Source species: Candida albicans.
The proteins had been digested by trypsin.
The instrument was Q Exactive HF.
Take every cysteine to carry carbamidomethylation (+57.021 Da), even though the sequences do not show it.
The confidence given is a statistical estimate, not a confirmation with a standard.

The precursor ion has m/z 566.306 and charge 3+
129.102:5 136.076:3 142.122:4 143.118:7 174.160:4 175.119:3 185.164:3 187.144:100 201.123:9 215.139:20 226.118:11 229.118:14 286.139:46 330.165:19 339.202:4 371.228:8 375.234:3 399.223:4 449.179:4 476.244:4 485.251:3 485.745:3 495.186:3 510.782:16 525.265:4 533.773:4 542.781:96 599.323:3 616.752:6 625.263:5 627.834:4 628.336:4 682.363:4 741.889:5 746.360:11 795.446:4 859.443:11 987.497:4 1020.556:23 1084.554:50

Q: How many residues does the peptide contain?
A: The peptide has 15 residues.

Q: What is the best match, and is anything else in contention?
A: {"TIDLGIPQLSM(ox)HSIR": "confident"}

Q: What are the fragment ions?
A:
- 175.119: y1
- 187.144: a2
- 201.123: LS internal
- 215.139: b2
- 226.118: PQ internal
- 229.118: ID internal
- 286.139: DLG internal
- 330.165: b3
- 339.202: IPQ internal
- 375.234: y3
- 399.223: IDLG internal
- 485.251: y8-H2O++
- 485.745: y8-NH3++
- 510.782: y9-CH4SO++
- 533.773: y9-H2O++
- 542.781: y9++
- 599.323: y10++
- 627.834: y11++
- 628.336: y11++ isotope
- 682.363: y6-CH4SO
- 741.889: y13++
- 746.360: y6
- 795.446: y7-CH4SO
- 859.443: y7
- 987.497: y8
- 1020.556: y9-CH4SO
- 1084.554: y9

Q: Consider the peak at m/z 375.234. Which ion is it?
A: The peak at m/z 375.234 is assigned to y3, which represents the last 3 residues (SIR), charge 1+.

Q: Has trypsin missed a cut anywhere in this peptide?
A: Missed cleavages: none.

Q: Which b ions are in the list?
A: b2 and b3.

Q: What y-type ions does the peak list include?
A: y1, y3, y6, y7, y8, y9, y10, y11 and y13.